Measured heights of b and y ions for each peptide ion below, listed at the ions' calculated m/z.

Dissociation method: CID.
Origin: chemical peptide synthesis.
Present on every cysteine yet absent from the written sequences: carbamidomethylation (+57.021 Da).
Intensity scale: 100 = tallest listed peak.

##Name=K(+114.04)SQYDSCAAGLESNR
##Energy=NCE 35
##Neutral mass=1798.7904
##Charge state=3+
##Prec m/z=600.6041
m/z	Rel. Int. [%]	assignment
289.1619	8	y2
309.6639	5	y5^2
330.1772	2	b2
338.1747	3	y6^2
373.6932	7	y7^2
376.1939	35	y3
409.2118	8	y8^2
412.1827	2	b6^2
458.2358	5	b3
489.2271	6	y9^2
492.1980	17	b7^2
505.2365	83	y4
527.7166	42	b8^2
532.7431	5	y10^2
563.2351	100	b9^2
590.2566	4	y11^2
591.7458	38	b10^2
618.3206	25	y5
621.2991	4	b4
648.2879	52	b11^2
671.7883	2	y12^2
675.3420	91	y6
712.8091	31	b12^2
736.3260	6	b5
746.3792	27	y7
756.3252	21	b13^2
779.3336	1	y14^2
813.3467	6	b14^2
817.4163	11	y8
823.3581	4	b6
983.3887	5	b7
1054.4258	7	b8
1125.4629	3	b9
1182.4844	2	b10

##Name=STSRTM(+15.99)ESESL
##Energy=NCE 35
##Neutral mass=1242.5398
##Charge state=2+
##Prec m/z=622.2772
m/z	Rel. Int. [%]	assignment
219.1339	20	y2
348.1765	2	y3
405.1765	2	b7^2
432.2201	10	b4
435.2086	5	y4
448.6925	7	b8^2
484.7213	2	y8^2
513.2139	20	b9^2
528.2373	4	y9^2
533.2678	5	b5
556.7299	100	b10^2
564.2512	12	y5
578.7612	25	y10^2
680.3032	10	b6
711.2866	2	y6
809.3458	23	b7
812.3342	4	y7
896.3778	14	b8
968.4354	2	y8
1025.4204	66	b9
1055.4674	3	y9
1112.4524	4	b10

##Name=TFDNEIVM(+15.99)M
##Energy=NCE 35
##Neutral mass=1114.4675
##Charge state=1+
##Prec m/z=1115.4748
m/z	Rel. Int. [%]	assignment
364.1503	3	b3
396.1621	20	y3
478.1932	6	b4
509.2462	15	y4
607.2358	25	b5
638.2888	7	y5
720.3199	61	b6
752.3317	11	y6
819.3883	100	b7
867.3586	20	y7
966.4237	77	b8
1014.4271	2	y8

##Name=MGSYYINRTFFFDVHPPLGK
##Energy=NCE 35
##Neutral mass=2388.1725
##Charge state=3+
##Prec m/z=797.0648
m/z	Rel. Int. [%]	assignment
276.1013	7	b3
317.2183	3	y3
324.6950	6	y6^2
374.2292	13	y7^2
414.2711	10	y4
431.7427	4	y8^2
439.1646	4	b4
493.2317	19	b8^2
505.2769	5	y9^2
511.3239	100	y5
543.7555	4	b9^2
578.8111	9	y10^2
602.2279	5	b5
617.2897	9	b10^2
648.3828	25	y6
652.3453	7	y11^2
690.8239	13	b11^2
702.8691	5	y12^2
715.3120	8	b6
747.4512	32	y7
764.3581	35	b12^2
780.9197	30	y13^2
821.8716	12	b13^2
829.3549	13	b7
837.9412	18	y14^2
862.4781	28	y8
871.4058	7	b14^2
894.4832	36	y15^2
939.9352	91	b15^2
976.0149	74	y16^2
985.4560	11	b8
988.4616	10	b16^2
1009.5466	33	y9
1036.9880	5	b17^2
1057.5465	28	y17^2
1086.5037	8	b9
1093.5300	29	b18^2
1101.0625	15	y18^2
1122.0408	15	b19^2
1129.5732	45	y19^2
1156.6150	17	y10
1233.5721	15	b10
1303.6833	3	y11
1380.6405	7	b11
1527.7090	3	b12
1642.7358	8	b13
1741.8043	6	b14

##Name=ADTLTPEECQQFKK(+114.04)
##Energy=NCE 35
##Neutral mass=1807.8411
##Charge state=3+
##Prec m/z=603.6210
m/z	Rel. Int. [%]	assignment
187.0713	4	b2
261.1557	5	y1
288.1190	6	b3
332.6925	2	y4^2
389.2507	6	y2
396.7218	2	y5^2
401.2031	5	b4
476.7371	5	y6^2
502.2508	16	b5
541.2584	17	y7^2
654.3061	100	y9^2
664.3777	8	y4
704.8299	84	y10^2
761.3719	33	y11^2
774.8536	3	b13^2
792.4363	4	y5
811.8958	38	y12^2
869.4092	3	y13^2

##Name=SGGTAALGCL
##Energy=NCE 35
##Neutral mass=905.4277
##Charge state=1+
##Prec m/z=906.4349
m/z	Rel. Int. [%]	assignment
292.1326	4	y2
349.1540	4	y3
374.1670	3	b5
445.2041	9	b6
462.2381	20	y4
533.2752	26	y5
558.2882	36	b7
604.3123	14	y6
615.3097	19	b8
705.3600	5	y7
762.3815	12	y8
775.3403	100	b9
819.4029	5	y9

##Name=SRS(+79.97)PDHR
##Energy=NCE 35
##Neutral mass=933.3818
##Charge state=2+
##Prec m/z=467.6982
m/z	Rel. Int. [%]	assignment
175.1190	10	y1
244.1404	3	b2
262.6324	1	y4^2
312.1779	100	y2
346.1316	1	y5^2
380.6423	3	b6^2
411.1388	12	b3
424.1822	7	y6^2
427.2048	6	y3
508.1915	1	b4
524.2576	12	y4
623.2185	86	b5
691.2559	1	y5
760.2774	5	b6

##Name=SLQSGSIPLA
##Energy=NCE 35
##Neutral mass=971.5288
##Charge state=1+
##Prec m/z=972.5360
m/z	Rel. Int. [%]	assignment
300.1918	2	y3
329.1819	2	b3
413.2758	5	y4
473.2354	5	b5
560.2675	6	b6
644.3614	6	y7
673.3515	100	b7
770.4043	2	b8
772.4199	4	y8
883.4883	27	b9

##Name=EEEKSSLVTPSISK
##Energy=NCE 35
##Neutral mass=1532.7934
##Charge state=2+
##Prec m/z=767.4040
m/z	Rel. Int. [%]	assignment
234.1448	4	y2
347.2289	4	y3
516.2300	8	b4
531.3137	76	y5
573.8401	24	y11^2
603.2620	12	b5
632.3614	100	y6
638.3614	56	y12^2
694.3512	8	b13^2
702.8827	16	y13^2
731.4298	56	y7
803.3781	12	b7
844.5139	20	y8
902.4465	28	b8
931.5459	40	y9
1003.4942	24	b9
1018.5779	96	y10
1146.6729	12	y11
1275.7155	4	y12
1300.6631	12	b12

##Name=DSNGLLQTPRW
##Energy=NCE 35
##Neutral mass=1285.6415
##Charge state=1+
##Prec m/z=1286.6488
m/z	Rel. Int. [%]	assignment
458.2510	2	y3
970.5469	2	y8
1082.5588	6	b10
1084.5898	2	y9
1171.6218	100	y10

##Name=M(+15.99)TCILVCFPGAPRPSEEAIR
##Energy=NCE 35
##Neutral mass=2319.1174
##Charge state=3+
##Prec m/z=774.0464
m/z	Rel. Int. [%]	assignment
249.0903	3	b2
359.2401	2	y3
409.1210	7	b3
488.2827	3	y4
522.2051	8	b4
527.7856	10	y9^2
563.3042	7	y10^2
591.8149	5	y11^2
617.3253	10	y5
635.2891	13	b5
640.3413	30	y12^2
704.3574	7	y6
713.8755	33	y13^2
734.3575	13	b6
760.3646	7	b13^2
793.8908	97	y14^2
801.4101	2	y7
843.4250	95	y15^2
852.4069	3	b15^2
894.3882	5	b7
899.9670	100	y16^2
916.9282	3	b16^2
956.5091	34	y17^2
957.5112	8	y8
981.4495	3	b17^2
1016.9681	3	b18^2
1036.5244	44	y18^2
1041.4567	7	b8
1087.0482	5	y19^2
1266.5680	2	b11

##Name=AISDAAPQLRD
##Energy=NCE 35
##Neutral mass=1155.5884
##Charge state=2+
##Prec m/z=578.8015
m/z	Rel. Int. [%]	assignment
185.1284	2	b2
272.1605	1	b3
290.1459	13	y2
387.1874	4	b4
403.2299	7	y3
458.2245	14	b5
486.7409	7	y9^2
512.2827	48	b10^2
529.2617	37	b6
531.2885	3	y4
543.2829	2	y10^2
626.3144	1	b7
628.3413	100	y5
699.3784	37	y6
754.3730	4	b8
770.4155	3	y7
867.4570	15	b9
885.4424	2	y8
972.4745	12	y9

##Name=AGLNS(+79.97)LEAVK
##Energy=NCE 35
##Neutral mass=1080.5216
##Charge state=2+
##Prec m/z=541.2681
m/z	Rel. Int. [%]	assignment
242.1499	22	b3
246.1812	19	y2
280.1761	2	y5^2
317.2183	53	y3
356.1928	23	b4
363.6753	1	y6^2
420.6968	7	y7^2
446.2609	61	y4
477.2388	100	y8^2
505.7495	34	y9^2
523.1912	48	b5
559.3450	23	y5
636.2753	4	b6
726.3433	39	y6
765.3179	25	b7
836.3550	12	b8
840.3863	58	y7
935.4234	46	b9
953.4703	7	y8
1010.4918	1	y9